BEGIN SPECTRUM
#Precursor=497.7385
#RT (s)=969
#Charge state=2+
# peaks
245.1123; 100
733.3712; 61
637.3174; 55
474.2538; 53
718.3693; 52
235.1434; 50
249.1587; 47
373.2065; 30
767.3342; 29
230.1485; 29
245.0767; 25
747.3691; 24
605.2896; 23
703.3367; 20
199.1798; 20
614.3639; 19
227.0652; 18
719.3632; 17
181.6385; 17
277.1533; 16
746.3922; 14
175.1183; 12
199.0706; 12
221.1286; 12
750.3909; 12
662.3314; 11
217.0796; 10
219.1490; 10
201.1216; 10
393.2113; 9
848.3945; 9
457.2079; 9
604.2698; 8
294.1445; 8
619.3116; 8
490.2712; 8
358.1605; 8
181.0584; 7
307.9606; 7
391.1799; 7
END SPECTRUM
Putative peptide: EDLYTKPE (confidence 99%)
Modifications: none
Matched intensity: 53%
Bond coverage: 5 of 7
From protein: Fructose-bisphosphate aldolase (FBA1, P14540)
Protein's organism: Saccharomyces cerevisiae
Cleavage: one end was not made by the enzyme
Order taken from the database: E1-D2, P7-E8
Peak assignments: y2 = 245.1123; y6-NH3 = 733.3712; y5 = 637.3174; y4 = 474.2538; int. LY-CO = 249.1587; y3 = 373.2065; int. TK = 230.1485; b2 = 245.0767; b2-H2O = 227.0652; int. LY = 277.1533; a2 = 217.0796; int. YTK = 393.2113; y7-NH3 = 848.3945; y5-H2O = 619.3116; b3 = 358.1605

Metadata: Sample origin: Saccharomyces cerevisiae. Conditions of this sample: strain: BY4741; material: isolated vacuoles; genotype: wild type; time: stationary phase. The digesting enzyme was trypsin. Tandem mass spectra were obtained on Orbitrap Eclipse by means of HCD fragmentation.